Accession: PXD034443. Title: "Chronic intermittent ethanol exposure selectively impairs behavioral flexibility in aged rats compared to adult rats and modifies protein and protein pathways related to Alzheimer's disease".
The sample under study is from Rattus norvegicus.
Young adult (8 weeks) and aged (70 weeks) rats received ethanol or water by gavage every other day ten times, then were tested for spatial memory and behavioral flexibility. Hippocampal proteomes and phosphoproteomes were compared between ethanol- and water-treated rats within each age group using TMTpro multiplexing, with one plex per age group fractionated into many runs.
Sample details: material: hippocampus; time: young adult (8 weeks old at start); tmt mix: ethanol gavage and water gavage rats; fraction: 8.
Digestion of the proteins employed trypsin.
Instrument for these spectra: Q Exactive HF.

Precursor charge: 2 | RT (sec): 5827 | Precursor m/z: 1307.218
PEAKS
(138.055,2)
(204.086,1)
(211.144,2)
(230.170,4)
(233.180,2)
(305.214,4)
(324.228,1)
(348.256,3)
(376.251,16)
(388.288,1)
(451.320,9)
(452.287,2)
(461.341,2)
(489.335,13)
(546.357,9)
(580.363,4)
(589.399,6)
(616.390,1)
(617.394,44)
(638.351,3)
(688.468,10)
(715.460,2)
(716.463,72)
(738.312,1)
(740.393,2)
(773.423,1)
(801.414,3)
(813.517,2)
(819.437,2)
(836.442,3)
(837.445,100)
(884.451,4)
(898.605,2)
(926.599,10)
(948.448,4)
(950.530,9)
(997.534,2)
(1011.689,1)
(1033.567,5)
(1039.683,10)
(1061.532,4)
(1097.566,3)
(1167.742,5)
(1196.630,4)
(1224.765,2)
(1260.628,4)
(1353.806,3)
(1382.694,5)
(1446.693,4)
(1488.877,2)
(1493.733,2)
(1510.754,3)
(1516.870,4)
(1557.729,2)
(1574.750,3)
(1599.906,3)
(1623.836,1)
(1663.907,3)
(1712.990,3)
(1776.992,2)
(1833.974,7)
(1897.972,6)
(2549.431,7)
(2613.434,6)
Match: (tmtpro)-AIGAVPLIQGEYM(ox)IPC(cam)EK(tmtpro) (confidence 0.99)
Molecular formula: C105[13C]14H195N23[15N]4O33S2; Intensity explained: 90%; Bonds covered: 17 of 17; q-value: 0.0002
Peak annotations: 451.320 y1, 580.363 y2, 740.393 y3, 837.445 y4, 950.530 y5, 1097.566 y6, 1260.628 y7, 1446.693 y9, 1574.750 y10, 1897.972 y13, 376.251 b1, 489.335 b2, 546.357 b3, 617.394 b4, 716.463 b5, 813.517 b6, 926.599 b7, 1039.683 b8, 1167.742 b9, 1224.765 b10, 1353.806 b11, 1516.870 b12, 1663.907 b13, 1776.992 b14, 819.437 y4-H2O, 1033.567 y6-CH4SO, 1196.630 y7-CH4SO, 1382.694 y9-CH4SO, 1510.754 y10-CH4SO, 1557.729 y10-NH3, 1623.836 y11-CH4SO, 1833.974 y13-CH4SO, 1599.906 b13-CH4SO, 1712.990 b14-CH4SO, 348.256 a1, 461.341 a2, 589.399 a4, 688.468 a5, 898.605 a7, 1011.689 a8, 1488.877 a12, 2613.434 prec, 211.144 internal PL, 324.228 internal PLI, 452.287 internal PLIQ, 638.351 internal PLIQGE, 305.214 intact tag